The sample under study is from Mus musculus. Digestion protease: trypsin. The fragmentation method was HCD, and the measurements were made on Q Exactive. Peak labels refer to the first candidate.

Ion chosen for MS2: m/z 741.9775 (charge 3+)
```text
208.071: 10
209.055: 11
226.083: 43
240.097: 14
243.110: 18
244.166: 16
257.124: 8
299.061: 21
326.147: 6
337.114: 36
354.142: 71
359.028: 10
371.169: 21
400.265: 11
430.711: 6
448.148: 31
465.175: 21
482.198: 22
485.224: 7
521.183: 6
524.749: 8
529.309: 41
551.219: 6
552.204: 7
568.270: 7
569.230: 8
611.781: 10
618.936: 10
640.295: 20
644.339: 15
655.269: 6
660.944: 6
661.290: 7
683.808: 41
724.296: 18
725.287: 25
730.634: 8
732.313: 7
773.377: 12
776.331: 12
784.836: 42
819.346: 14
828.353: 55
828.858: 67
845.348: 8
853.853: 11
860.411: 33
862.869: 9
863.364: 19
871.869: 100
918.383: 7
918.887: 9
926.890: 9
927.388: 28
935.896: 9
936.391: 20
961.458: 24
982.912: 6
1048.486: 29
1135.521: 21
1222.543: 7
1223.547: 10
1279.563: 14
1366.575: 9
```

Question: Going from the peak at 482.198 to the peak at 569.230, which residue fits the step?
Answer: With a residue mass of 87.032, serine (S) matches the gap of 87.032.

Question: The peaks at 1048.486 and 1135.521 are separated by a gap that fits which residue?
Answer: Gap: 87.035 | Match: serine (S) | Residue mass: 87.032

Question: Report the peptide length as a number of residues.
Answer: It contains 21 residues.

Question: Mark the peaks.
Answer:
y2	244.166
y3	400.265
y4	529.309
y5	644.339
y6	773.377
y7	860.411
y7++	430.711
y8	961.458
y9	1048.486
y9++	524.749
y10	1135.521
y10++	568.270
y11	1222.543
y11++	611.781
y12	1279.563
y12++	640.295
y13++	683.808
y15++	784.836
y16++	828.353
y17++	871.869
y18++	935.896
b2	226.083
b3	354.142
b4	482.198
b5	569.230
y14-H2O++	732.313
y15-NH3++	776.331
y16-H2O++	819.346
y17-H2O++	862.869
y17-NH3++	863.364
y18-H2O++	926.890
y18-NH3++	927.388
b2-H2O	208.071
b2-NH3	209.055
b3-NH3	337.114
b4-NH3	465.175
b5-H2O	551.219
b5-NH3	552.204
b7-H2O	725.287
a3	326.147
internal-NQ	243.110
internal-QQ	257.124
internal-NQQ	371.169
y16++ isotope	828.858
y18++ isotope	936.391
y11 isotope	1223.547

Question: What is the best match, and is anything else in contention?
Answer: (pyro)-QNQQSSSDSGSSSTSEDERPK
Conf.: near certain
Not ruled out: n/a

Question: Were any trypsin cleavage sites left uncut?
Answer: Count: 0.

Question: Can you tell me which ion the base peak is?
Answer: m/z: 871.869 | Ion: y17++ | Description: the last 17 residues (SSSDSGSSSTSEDERPK), charge 2+

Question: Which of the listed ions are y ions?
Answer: y2, y3, y4, y5, y6, y7, y8, y9, y10, y11, y12, y13, y15, y16, y17 and y18.